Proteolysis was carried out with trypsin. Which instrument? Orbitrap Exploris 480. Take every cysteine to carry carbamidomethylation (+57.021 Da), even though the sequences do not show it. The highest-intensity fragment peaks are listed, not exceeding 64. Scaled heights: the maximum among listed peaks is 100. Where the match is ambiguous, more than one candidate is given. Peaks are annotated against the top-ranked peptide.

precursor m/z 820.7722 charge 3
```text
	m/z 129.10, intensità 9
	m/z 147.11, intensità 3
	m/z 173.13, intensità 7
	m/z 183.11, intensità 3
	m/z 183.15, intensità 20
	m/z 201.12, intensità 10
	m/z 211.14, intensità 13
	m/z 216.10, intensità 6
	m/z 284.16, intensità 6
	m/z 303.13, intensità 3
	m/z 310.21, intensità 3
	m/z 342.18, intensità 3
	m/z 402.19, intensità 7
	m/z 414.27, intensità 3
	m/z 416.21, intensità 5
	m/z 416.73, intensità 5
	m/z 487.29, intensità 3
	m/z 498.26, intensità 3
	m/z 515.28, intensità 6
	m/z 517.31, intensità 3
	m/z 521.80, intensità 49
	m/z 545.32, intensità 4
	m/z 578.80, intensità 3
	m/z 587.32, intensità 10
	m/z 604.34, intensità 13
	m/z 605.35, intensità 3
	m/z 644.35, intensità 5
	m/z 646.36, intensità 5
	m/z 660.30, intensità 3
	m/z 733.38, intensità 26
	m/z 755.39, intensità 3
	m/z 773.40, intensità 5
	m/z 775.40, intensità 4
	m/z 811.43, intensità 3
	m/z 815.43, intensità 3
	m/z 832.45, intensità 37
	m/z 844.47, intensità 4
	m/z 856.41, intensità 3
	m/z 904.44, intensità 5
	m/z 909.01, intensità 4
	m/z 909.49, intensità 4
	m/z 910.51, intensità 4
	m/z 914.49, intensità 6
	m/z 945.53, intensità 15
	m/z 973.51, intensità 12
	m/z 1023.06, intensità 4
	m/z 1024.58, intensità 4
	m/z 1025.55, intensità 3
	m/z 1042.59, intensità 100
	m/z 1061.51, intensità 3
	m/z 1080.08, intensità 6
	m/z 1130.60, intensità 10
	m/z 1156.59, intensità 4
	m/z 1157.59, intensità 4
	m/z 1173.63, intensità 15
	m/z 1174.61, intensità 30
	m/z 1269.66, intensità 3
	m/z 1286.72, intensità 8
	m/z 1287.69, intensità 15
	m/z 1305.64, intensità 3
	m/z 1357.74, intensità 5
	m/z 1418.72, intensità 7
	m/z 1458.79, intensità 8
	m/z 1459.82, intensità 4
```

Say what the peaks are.
129.10	y1-H2O
147.11	y1
173.13	a2
183.11	b2-H2O
183.15	PI-CO internal
201.12	b2
211.14	PI internal
216.10	TN internal
284.16	b3-H2O
303.13	STN internal
310.21	PIV internal
342.18	LMP internal
414.27	KTAL internal
416.21	b4
416.73	y7 2+
487.29	a5
498.26	b5-NH3
515.28	b5
517.31	y4
521.80	y9 2+
578.80	b11-H2O 2+
587.32	y10 2+
604.34	y5
644.35	b12 2+
733.38	y6
815.43	y7-NH3
832.45	y7
844.47	y15 2+
856.41	b8-H2O
909.01	y16 2+
945.53	y8
973.51	y17 2+
1023.06	y18 2+
1024.58	y9-H2O
1025.55	y9-NH3
1042.59	y9
1080.08	y19 2+
1130.60	y20 2+
1156.59	b11-H2O
1157.59	b21 2+
1173.63	y10
1174.61	b11
1269.66	b12-H2O
1286.72	y11
1287.69	b12
1357.74	y12
1418.72	b13
1458.79	y13

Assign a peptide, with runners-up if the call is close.
ISTNVEETKTALMPIVESVRDK, very strong, 99%